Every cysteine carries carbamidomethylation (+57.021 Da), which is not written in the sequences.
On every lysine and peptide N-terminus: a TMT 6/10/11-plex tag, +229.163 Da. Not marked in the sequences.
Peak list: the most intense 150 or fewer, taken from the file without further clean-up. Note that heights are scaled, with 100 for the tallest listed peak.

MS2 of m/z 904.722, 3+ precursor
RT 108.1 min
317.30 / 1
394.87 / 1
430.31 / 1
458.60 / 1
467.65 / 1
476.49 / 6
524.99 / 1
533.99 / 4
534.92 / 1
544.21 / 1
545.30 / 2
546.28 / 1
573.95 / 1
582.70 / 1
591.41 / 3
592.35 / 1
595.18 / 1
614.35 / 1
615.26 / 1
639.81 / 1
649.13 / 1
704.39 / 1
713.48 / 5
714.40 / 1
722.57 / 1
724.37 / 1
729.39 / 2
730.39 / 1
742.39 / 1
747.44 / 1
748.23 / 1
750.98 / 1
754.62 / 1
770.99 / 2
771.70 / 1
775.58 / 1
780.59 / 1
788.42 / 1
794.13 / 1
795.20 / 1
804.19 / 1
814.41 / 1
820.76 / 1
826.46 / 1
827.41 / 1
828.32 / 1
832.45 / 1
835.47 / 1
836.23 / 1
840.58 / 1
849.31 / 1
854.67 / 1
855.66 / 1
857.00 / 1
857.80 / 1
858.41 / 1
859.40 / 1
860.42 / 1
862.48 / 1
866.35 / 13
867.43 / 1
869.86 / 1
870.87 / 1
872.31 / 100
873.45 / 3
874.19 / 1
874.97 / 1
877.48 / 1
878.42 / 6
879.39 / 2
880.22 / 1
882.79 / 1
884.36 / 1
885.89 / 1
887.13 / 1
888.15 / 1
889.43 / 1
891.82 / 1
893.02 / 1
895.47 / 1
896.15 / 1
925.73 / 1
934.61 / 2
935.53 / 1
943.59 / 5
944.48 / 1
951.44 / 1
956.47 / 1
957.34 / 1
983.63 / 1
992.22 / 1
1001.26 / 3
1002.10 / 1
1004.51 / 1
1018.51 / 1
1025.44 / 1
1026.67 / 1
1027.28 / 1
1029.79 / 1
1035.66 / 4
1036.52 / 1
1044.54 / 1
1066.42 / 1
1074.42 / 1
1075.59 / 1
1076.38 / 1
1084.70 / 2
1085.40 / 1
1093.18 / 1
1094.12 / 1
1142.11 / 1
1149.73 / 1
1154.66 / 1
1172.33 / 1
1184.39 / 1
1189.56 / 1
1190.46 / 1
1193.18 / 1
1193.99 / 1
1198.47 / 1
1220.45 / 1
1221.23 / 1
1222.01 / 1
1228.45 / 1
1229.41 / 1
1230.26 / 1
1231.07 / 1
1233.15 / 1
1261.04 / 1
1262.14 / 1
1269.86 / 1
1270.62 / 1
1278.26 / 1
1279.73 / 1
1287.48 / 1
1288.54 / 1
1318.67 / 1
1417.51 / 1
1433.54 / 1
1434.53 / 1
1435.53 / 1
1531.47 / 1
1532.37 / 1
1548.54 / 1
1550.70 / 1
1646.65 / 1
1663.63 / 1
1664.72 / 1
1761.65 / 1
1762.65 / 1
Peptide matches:
* SLDS(ph)DESEDEDDDYQQKR [medium, 80%]
* SLDSDES(ph)EDEDDDYQQKR [very low, 10%]
The peaks do not settle the modification site.
Protein match: 28 kDa heat- and acid-stable phosphoprotein (Pdap1, Q62785)
Residues: 57-74
Ion assignments (best match): y5^2 = 476.49, y6^2 = 533.99, b3 = 545.30, b3 M+1 = 546.28, y7^2 = 591.41, y9^2 = 713.48, precursor-H3PO4^3 = 872.31, y13^2 = 943.59, y14^2 = 1001.26, y15-H3PO4^2 = 1035.66

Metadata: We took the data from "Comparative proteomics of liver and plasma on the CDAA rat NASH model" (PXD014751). Organism of origin: Rattus norvegicus. Sample conditions: strain: Han Wistar (RjHan:WI); time: 12 weeks on diet; diet: CDAA and CSAA animals mixed in one TMT plex. Proteins were digested with trypsin. How were the spectra acquired? On Orbitrap Fusion Lumos, using CID. Expect fragment mass errors of up to 0.5 m/z.